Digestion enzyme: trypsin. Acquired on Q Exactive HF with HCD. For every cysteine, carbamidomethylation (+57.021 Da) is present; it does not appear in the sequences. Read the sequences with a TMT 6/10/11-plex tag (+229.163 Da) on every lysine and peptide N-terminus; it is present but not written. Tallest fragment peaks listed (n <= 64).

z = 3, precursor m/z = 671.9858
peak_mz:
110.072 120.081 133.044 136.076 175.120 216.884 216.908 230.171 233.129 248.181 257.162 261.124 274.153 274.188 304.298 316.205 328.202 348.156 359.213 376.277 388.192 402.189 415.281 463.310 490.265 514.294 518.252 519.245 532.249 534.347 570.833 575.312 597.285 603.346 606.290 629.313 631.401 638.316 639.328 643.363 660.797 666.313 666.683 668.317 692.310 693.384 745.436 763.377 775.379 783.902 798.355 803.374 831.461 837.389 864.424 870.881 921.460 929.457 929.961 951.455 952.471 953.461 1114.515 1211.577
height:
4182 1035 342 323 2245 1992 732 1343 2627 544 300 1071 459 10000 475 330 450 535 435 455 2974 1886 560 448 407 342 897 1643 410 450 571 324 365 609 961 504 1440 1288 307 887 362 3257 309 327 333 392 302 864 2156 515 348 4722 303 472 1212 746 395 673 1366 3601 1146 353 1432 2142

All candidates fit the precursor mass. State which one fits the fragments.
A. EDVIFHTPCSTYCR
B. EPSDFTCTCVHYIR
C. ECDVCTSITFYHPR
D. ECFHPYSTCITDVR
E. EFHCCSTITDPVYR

D, that is, ECFHPYSTCITDVR. Compare the matched b and y ions: 2 for A, 2 for B, 3 for C, 17 for D and 6 for E.

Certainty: 0.99
Annotated peaks: 110.072 -> immonium H | 120.081 -> immonium F | 133.044 -> immonium C(cam) | 136.076 -> immonium Y | 175.120 -> y1 | 230.171 -> intact tag | 233.129 -> int(PY-CO) | 257.162 -> y2-NH3 | 261.124 -> int(PY) | 274.188 -> y2 | 348.156 -> int(PYS) | 359.213 -> b1 | 402.189 -> b4++ | 490.265 -> y4 | 519.245 -> b2 | 532.249 -> b6++ | 597.285 -> y10-H2O++ | 603.346 -> y5 | 606.290 -> y10++ | 638.316 -> a3 | 666.313 -> b3 | 763.377 -> y6 | 775.379 -> a4 | 803.374 -> b4 | 864.424 -> y7 | 870.881 -> b12++ | 951.455 -> y8 | 1114.515 -> y9 | 1211.577 -> y10